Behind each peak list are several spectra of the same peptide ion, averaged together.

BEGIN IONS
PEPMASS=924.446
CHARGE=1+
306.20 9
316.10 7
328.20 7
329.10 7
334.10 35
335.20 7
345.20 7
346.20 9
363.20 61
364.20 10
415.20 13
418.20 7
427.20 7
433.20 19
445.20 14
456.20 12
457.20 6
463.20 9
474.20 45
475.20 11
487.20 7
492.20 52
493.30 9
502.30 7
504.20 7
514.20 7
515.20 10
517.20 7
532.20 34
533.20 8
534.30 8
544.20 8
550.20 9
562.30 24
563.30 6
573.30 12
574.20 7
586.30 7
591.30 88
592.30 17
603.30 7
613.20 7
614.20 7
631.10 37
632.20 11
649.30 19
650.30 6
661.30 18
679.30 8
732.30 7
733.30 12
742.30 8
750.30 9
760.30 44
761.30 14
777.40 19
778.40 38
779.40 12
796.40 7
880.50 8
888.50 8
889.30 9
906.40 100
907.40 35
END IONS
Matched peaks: p-H2O (906.40), y5 (591.30), y3 (363.20), y4 (492.20), y4-H2O (474.20), b6-H2O (760.30), b6 (778.40), b2 (334.10), b4 (562.30), b3 (433.20), b5 (649.30), y6 (777.40), y5 isotope (592.30), b6-H2O isotope (761.30), b6 isotope (779.40), y5-H2O (573.30), y4-H2O isotope (475.20), y3 isotope (364.20), y4 isotope (493.30), a6 (750.30), y3-NH3 (346.20), a2 (306.20), b4 isotope (563.30), b5 isotope (650.30)
Peptide call: FWVESEK
Reliability: very high, 99%
Mods: none
Chemical formula: C44H61N9O13
Calculated mass: 923.4389 Da
Explained intensity: 62%
Cleavages seen: 6 of 6
Taxon: Escherichia coli
Order not fixed by the main ion series: none

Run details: Sample: Escherichia coli. The fragmentation method was CID. Low-resolution MS/MS; allow 0.5 m/z on fragment masses.